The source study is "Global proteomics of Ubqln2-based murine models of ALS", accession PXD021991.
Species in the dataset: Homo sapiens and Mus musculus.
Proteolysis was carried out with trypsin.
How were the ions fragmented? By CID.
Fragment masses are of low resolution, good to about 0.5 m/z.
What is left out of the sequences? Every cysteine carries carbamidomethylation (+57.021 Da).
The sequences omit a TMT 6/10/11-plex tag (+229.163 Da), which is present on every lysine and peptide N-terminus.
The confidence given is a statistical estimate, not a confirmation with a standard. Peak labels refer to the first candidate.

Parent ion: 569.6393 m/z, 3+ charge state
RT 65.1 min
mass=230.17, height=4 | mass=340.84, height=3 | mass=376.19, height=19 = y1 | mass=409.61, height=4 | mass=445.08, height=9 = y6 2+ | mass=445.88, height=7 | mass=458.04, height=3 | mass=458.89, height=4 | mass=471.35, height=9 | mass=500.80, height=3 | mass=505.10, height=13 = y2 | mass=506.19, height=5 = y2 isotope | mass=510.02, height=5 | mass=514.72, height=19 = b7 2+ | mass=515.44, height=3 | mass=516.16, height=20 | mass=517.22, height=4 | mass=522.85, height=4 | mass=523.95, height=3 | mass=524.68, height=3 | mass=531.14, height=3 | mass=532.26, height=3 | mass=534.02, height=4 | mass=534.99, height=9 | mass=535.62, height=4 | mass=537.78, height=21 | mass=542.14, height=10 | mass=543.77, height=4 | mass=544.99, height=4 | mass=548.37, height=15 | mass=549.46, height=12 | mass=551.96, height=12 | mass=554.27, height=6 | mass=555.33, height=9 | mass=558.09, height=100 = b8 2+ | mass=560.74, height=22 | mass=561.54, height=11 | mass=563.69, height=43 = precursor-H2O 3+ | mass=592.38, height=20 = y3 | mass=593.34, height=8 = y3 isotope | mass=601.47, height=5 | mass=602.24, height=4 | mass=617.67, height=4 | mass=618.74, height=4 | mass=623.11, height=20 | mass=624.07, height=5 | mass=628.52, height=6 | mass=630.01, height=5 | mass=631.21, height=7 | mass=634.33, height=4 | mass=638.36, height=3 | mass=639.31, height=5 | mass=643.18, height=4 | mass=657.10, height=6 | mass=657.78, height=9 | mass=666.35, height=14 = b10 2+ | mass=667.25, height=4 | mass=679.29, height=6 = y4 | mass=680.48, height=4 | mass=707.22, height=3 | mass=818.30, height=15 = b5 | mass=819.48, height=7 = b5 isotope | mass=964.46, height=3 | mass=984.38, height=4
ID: MEAQEPLSSEK
Conf.: 99%
Modified residues: only the fixed ones
Formula: C67[13C]8H125N15[15N]2O25S
Theoretical neutral mass: 1705.8962 Da
Precursor error: -0.1 ppm
Matched intensity: 45%
Backbone bonds with an ion: 5 of 10
Precursor neutral mass: 1705.896 Da
Residues the ladder does not order: M1-E5, P6-L7